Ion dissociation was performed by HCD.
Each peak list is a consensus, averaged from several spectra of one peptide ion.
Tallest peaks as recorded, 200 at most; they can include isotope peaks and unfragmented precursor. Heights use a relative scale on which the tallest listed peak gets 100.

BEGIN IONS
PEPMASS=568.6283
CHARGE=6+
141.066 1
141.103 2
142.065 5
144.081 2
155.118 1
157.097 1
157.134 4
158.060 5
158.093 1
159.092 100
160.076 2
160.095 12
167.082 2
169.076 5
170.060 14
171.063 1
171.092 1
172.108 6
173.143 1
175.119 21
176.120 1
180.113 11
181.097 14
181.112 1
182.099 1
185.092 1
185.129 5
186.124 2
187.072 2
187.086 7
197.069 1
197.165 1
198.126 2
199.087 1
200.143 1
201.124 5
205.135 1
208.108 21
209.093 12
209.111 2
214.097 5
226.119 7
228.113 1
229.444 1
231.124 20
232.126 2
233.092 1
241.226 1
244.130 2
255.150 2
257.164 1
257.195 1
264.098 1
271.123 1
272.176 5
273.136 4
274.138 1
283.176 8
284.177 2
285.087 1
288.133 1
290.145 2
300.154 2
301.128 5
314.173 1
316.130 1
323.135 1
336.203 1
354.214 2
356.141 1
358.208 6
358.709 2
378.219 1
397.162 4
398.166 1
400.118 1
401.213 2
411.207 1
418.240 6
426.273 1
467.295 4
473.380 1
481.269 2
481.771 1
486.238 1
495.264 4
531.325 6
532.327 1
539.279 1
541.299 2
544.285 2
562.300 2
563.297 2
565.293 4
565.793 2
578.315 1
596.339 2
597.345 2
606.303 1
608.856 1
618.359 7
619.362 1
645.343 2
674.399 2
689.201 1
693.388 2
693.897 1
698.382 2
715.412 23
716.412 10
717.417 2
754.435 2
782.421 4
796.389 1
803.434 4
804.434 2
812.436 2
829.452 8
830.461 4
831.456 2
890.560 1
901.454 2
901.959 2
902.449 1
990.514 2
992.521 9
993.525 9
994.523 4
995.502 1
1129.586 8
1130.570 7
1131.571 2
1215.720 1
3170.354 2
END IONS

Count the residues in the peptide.
The peptide is 28 residues long.

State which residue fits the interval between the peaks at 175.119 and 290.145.
Here the gap is 115.026, a match for aspartate (D) with its residue mass of 115.027.

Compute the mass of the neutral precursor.
Take the m/z, subtract 1.00728, multiply what remains by 6, and you get 3405.726 Da.

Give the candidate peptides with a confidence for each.
QPPGKALEWLADIWWDDKKHYNPSLKDR
Confidence: 0.99

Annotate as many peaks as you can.
- 157.097: int PS-CO
- 157.134: int AL-CO
- 158.093: y1-NH3
- 159.092: W immonium
- 160.095: W immonium isotope
- 167.082: int PS-H2O
- 175.119: y1
- 176.120: y1 isotope
- 185.092: int PS
- 185.129: int AL
- 186.124: int GK
- 187.072: int AD
- 198.126: a2
- 200.143: int KA
- 201.124: int SL
- 208.108: b2-H2O
- 209.093: b2-NH3
- 209.111: b2-H2O isotope
- 226.119: b2
- 244.130: int DK
- 257.164: y4-H2O++
- 257.195: int KK
- 273.136: int HY-CO
- 274.138: int HY-CO isotope
- 283.176: int PGK
- 284.177: int PGK isotope
- 288.133: int EW-CO
- 290.145: y2
- 300.154: int LAD
- 301.128: int HY
- 314.173: int ALE
- 316.130: int EW
- 354.214: int PGKA
- 358.208: y6++
- 358.709: y6++ isotope
- 401.213: y3-NH3
- 418.240: y3
- 426.273: int PSLK
- 467.295: int PGKAL
- 486.238: int WLAD
- 495.264: b9-H2O++
- 531.325: y4
- 532.327: y4 isotope
- 539.279: y13+++
- 541.299: int PSLKD
- 562.300: b6-NH3
- 565.293: y9++
- 565.793: y9++ isotope
- 596.339: b11++
- 618.359: y5
- 619.362: y5 isotope
- 674.399: b7-H2O
- 693.388: y11++
- 693.897: y11++ isotope
- 698.382: y6-NH3
- 715.412: y6
- 716.412: y6 isotope
- 717.417: y6 2nd isotope
- 803.434: b14++
- 812.436: y7-NH3
- 829.452: y7
- 830.461: y7 isotope
- 831.456: y7 2nd isotope
- 901.454: y14++
- 901.959: y14++ isotope
- 902.449: y14++ 2nd isotope
- 990.514: b9-NH3
- 992.521: y8
- 993.525: y8 isotope
- 994.523: y8 2nd isotope
- 1129.586: y9
- 1130.570: b19-H2O++

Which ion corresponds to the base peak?
m/z 159.092 is due to W immonium, that is, the immonium ion of tryptophan.

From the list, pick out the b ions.
b2, b11 and b14.

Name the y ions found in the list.
y1, y2, y3, y4, y5, y6, y7, y8, y9, y11, y13 and y14.

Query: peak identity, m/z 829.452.
At m/z 829.452: y7, corresponding to the last 7 residues (NPSLKDR), charge 1+.